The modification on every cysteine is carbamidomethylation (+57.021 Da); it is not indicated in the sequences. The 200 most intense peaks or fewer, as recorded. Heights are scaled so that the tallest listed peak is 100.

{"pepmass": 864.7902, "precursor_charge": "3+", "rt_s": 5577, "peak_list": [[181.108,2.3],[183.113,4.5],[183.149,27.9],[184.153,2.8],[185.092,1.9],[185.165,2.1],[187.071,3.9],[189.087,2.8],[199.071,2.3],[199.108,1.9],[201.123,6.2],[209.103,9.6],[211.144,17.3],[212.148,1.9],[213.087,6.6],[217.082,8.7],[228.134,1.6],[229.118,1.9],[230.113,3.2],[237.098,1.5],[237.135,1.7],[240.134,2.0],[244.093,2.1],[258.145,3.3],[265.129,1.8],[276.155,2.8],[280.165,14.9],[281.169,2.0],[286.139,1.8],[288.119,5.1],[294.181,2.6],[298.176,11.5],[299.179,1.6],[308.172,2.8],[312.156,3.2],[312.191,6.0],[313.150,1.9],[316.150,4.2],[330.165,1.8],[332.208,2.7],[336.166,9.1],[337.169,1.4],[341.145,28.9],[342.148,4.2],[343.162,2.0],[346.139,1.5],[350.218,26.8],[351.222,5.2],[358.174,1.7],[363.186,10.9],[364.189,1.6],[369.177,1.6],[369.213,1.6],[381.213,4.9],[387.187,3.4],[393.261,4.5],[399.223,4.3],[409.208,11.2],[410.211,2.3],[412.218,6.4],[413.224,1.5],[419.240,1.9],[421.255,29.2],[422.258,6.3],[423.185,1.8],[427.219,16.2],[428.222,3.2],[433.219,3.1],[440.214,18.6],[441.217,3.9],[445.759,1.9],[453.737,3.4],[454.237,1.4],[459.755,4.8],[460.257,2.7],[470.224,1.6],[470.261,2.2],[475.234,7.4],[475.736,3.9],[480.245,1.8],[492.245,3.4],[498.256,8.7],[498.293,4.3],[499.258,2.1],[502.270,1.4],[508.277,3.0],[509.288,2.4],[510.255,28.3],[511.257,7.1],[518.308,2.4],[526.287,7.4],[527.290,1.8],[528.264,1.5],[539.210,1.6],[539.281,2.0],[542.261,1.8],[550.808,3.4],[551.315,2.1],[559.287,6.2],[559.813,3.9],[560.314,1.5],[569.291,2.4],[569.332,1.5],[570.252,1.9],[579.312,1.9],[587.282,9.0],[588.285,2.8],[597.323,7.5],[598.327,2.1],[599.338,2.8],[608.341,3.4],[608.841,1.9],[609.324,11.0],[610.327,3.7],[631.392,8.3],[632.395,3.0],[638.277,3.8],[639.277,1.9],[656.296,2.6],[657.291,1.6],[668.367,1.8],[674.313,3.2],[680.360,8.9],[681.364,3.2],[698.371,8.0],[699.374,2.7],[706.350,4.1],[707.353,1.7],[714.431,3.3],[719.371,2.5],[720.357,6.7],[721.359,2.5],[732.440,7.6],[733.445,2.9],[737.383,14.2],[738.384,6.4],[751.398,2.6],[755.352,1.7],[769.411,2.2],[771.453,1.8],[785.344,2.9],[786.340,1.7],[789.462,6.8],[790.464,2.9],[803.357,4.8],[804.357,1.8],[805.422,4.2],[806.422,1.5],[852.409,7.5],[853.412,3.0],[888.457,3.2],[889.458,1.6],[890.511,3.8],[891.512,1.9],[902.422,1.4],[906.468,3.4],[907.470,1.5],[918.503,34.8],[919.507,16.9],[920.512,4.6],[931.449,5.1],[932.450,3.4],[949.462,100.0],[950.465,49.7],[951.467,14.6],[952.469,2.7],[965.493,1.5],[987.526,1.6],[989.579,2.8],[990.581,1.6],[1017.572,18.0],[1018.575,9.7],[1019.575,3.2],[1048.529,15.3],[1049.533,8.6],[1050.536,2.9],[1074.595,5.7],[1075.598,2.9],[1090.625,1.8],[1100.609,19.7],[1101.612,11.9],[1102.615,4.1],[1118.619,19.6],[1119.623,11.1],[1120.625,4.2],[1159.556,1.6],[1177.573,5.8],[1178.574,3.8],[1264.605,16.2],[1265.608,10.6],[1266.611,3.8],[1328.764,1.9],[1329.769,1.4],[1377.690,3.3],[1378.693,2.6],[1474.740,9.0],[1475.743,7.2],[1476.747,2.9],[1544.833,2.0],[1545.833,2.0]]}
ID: IVHAPLTGEVTPLSEVPDQVFSEK - confident
PTMs: none | Monoisotopic mass: 2591.3483 Da | Precursor mass error: +0.2 ppm | Intensity explained: 85% | Backbone bonds with an ion: 20 of 23 | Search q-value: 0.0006 | Organism: Staphylococcus aureus | Precursor neutral mass: 2591.349 Da | Order not fixed by the main ion series: I1-H3, E23-K24
Peak annotations:
* 181.108 = internal HA-CO
* 183.113 = internal VT-H2O
* 183.149 = internal PL-CO
* 184.153 = internal PL-CO 13C
* 185.092 = internal PD-CO
* 185.165 = a2
* 187.071 = internal GE
* 189.087 = internal SE-CO
* 199.071 = internal SE-H2O
* 199.108 = internal TP
* 201.123 = internal VT
* 209.103 = internal HA
* 211.144 = internal PL
* 212.148 = internal PL 13C
* 213.087 = internal PD
* 217.082 = internal SE
* 228.134 = internal QV
* 229.118 = internal EV
* 237.135 = internal VH
* 244.093 = internal DQ
* 258.145 = y2-H2O
* 276.155 = y2
* 280.165 = internal VTP-H2O
* 281.169 = internal VTP-H2O 13C
* 286.139 = internal GEV
* 288.119 = internal TGE
* 294.181 = internal PLT-H2O
* 298.176 = internal VTP
* 299.179 = internal VTP 13C
* 308.172 = internal VHA
* 312.156 = internal VPD
* 312.191 = internal PLT
* 316.150 = internal SEV
* 330.165 = internal EVT
* 332.208 = b3-H2O
* 341.145 = internal PDQ
* 342.148 = internal PDQ 13C
* 343.162 = internal DQV
* 350.218 = b3
* 351.222 = b3 13C
* 363.186 = y3
* 364.189 = y3 13C
* 369.213 = internal PLTG
* 387.187 = internal TGEV
* 393.261 = a4
* 399.223 = internal TPLS
* 419.240 = internal HAPL
* 421.255 = b4
* 422.258 = b4 13C
* 427.219 = internal EVTP
* 428.222 = internal EVTP 13C
* 440.214 = internal VPDQ
* 441.217 = internal VPDQ 13C
* 459.755 = b9(2+)
* 460.257 = b9(2+) 13C
* 475.234 = y8(2+)
* 475.736 = y8(2+) 13C
* 492.245 = y4-H2O
* 498.256 = internal PLTGE
* 499.258 = internal PLTGE 13C
* 509.288 = b10(2+)
* 510.255 = y4
* 511.257 = y4 13C
* 518.308 = b5
* 526.287 = internal PLSEV
* 527.290 = internal PLSEV 13C
* 550.808 = b11-H2O(2+)
* 551.315 = b11-H2O(2+) 13C
* 559.813 = b11(2+)
* 560.314 = b11(2+) 13C
* 587.282 = internal PDQVF
* 588.285 = internal PDQVF 13C
* 597.323 = internal PLTGEV
* 598.327 = internal PLTGEV 13C
* 599.338 = b12-H2O(2+)
* 608.341 = b12(2+)
* 608.841 = b12(2+) 13C
* 609.324 = y5
* 610.327 = y5 13C
* 631.392 = b6
* 632.395 = b6 13C
* 674.313 = internal PDQVFS
* 714.431 = b7-H2O
* 719.371 = y6-H2O
* 720.357 = y6-NH3
* 721.359 = y6-NH3 13C
* 732.440 = b7
* 733.445 = b7 13C
* 737.383 = y6
* 738.384 = y6 13C
* 771.453 = b8-H2O
* 789.462 = b8
* 790.464 = b8 13C
* 852.409 = y7
* 853.412 = y7 13C
* 890.511 = a9
* 891.512 = a9 13C
* 918.503 = b9
* 919.507 = b9 13C
* 920.512 = b9 13C2
* 931.449 = y8-H2O
* 932.450 = y8-H2O 13C
* 949.462 = y8
* 950.465 = y8 13C
* 951.467 = y8 13C2
* 952.469 = y8 13C3
* 989.579 = a10
* 990.581 = a10 13C
* 1017.572 = b10
* 1018.575 = b10 13C
* 1019.575 = b10 13C2
* 1048.529 = y9
* 1049.533 = y9 13C
* 1050.536 = y9 13C2
* 1090.625 = a11
* 1100.609 = b11-H2O
* 1101.612 = b11-H2O 13C
* 1102.615 = b11-H2O 13C2
* 1118.619 = b11
* 1119.623 = b11 13C
* 1120.625 = b11 13C2
* 1159.556 = y10-H2O
* 1177.573 = y10
* 1178.574 = y10 13C
* 1264.605 = y11
* 1265.608 = y11 13C
* 1266.611 = y11 13C2
* 1328.764 = b13
* 1329.769 = b13 13C
* 1377.690 = y12
* 1378.693 = y12 13C
* 1474.740 = y13
* 1475.743 = y13 13C
* 1476.747 = y13 13C2
* 1544.833 = b15
* 1545.833 = b15 13C

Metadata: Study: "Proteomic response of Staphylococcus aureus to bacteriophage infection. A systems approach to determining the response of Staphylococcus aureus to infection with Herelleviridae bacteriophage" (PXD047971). Sample species: Staphylococcus aureus. Sample details: strain: SA191REV (sequence type 239); material: cells; medium: LB. Cleaved with trypsin. Run on Q Exactive HF.